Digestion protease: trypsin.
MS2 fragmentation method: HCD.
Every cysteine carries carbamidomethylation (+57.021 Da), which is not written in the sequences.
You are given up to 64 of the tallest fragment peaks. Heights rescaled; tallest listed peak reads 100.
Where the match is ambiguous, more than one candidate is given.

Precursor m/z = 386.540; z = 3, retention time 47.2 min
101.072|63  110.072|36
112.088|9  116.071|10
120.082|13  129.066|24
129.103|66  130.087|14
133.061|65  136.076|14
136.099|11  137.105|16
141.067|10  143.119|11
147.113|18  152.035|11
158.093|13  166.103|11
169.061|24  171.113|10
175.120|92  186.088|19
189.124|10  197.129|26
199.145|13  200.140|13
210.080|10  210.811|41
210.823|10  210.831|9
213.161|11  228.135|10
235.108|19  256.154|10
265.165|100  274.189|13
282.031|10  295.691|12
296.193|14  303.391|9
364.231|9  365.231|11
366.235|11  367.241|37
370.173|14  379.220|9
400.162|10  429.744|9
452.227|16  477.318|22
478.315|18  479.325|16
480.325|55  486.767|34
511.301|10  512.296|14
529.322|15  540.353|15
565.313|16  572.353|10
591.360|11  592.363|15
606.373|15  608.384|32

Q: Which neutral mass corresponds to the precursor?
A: Computed: 1156.598 Da. Method: (m/z − 1.00728) × 3.

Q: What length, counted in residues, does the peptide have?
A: A total of 10 residues.

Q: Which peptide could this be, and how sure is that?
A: GQNTLDPTRR (confidence 0.99)

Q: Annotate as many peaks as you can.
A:
175.120	y1
529.322	y4
265.165	y4²⁺
379.220	y6²⁺
429.744	y7²⁺
486.767	y8²⁺
186.088	b2
512.296	y4-NH3
169.061	b2-NH3
158.093	a2
101.072	imm(Q)
112.088	imm(R-NH3)

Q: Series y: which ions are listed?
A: y1, y4, y6, y7 and y8.

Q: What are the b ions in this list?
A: b2.

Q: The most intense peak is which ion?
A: mz=265.165; ion=y4²⁺; description=the last 4 residues (PTRR), charge 2+

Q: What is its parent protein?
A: CG8768 protein (CG8768, E1UIK7), residues 68 to 77; number of other genes with the same peptide: 1.